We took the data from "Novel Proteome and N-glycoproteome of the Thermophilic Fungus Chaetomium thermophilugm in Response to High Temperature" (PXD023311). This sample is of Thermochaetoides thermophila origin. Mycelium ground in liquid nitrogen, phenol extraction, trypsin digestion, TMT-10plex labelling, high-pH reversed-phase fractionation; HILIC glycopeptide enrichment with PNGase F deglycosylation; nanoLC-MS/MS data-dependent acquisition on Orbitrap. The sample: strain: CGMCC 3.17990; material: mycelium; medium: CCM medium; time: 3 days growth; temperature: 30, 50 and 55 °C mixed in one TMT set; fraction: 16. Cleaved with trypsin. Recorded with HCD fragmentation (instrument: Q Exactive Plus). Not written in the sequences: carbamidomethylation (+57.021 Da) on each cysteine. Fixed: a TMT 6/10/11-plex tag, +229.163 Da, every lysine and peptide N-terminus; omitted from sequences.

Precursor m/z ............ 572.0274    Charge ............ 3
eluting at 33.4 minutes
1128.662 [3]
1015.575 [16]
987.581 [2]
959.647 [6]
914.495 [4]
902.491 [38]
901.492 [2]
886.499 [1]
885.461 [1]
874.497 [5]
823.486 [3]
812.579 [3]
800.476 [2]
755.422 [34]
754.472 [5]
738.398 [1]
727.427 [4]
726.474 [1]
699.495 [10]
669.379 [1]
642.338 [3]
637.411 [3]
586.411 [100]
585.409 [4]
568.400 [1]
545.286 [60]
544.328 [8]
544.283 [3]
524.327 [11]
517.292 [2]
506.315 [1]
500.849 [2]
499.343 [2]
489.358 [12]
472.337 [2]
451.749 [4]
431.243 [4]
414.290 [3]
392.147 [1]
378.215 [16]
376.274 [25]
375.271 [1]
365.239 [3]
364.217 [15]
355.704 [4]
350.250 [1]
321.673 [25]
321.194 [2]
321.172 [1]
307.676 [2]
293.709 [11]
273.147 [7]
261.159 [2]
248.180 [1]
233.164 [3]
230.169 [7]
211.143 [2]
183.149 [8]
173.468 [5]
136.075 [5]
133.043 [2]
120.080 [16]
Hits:
1. SNNPIFLLPLK: 99%
PTMs: only the fixed ones; Theoretical neutral mass: 1713.0595 Da; Error: +0.5 ppm; Matched intensity: 71%; Cleavages seen: 9 of 10; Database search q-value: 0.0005; Precursor neutral mass: 1713.060 Da; Residues the ladder does not order: S1-N2
Ion assignments:
1128.662 [3] = b8
1015.575 [16] = b7
987.581 [2] = a7
959.647 [6] = y6
914.495 [4] = ?
902.491 [38] = b6
901.492 [2] = ?
886.499 [1] = ?
885.461 [1] = b6-NH3
874.497 [5] = a6
823.486 [3] = ?
812.579 [3] = y5
800.476 [2] = ?
755.422 [34] = b5
754.472 [5] = ?
738.398 [1] = b5-NH3
727.427 [4] = a5
726.474 [1] = ?
699.495 [10] = y4
669.379 [1] = ?
642.338 [3] = b4
637.411 [3] = ?
586.411 [100] = y3
585.409 [4] = ?
568.400 [1] = y3-H2O
545.286 [60] = b3
544.328 [8] = ?
544.283 [3] = ?
524.327 [11] = ?
517.292 [2] = a3
506.315 [1] = ?
500.849 [2] = ?
499.343 [2] = ?
489.358 [12] = y2
472.337 [2] = ?
451.749 [4] = ?
431.243 [4] = b2
414.290 [3] = ?
392.147 [1] = ?
378.215 [16] = ?
376.274 [25] = y1
375.271 [1] = ?
365.239 [3] = ?
364.217 [15] = ?
355.704 [4] = ?
350.250 [1] = y4(2+)
321.673 [25] = ?
321.194 [2] = ?
321.172 [1] = ?
307.676 [2] = ?
293.709 [11] = y3(2+)
273.147 [7] = ?
261.159 [2] = int(IF)
248.180 [1] = ?
233.164 [3] = int(IF-CO)
230.169 [7] = tag ion
211.143 [2] = int(PI)
183.149 [8] = int(PI-CO)
173.468 [5] = ?
136.075 [5] = ?
133.043 [2] = ?
120.080 [16] = immonium F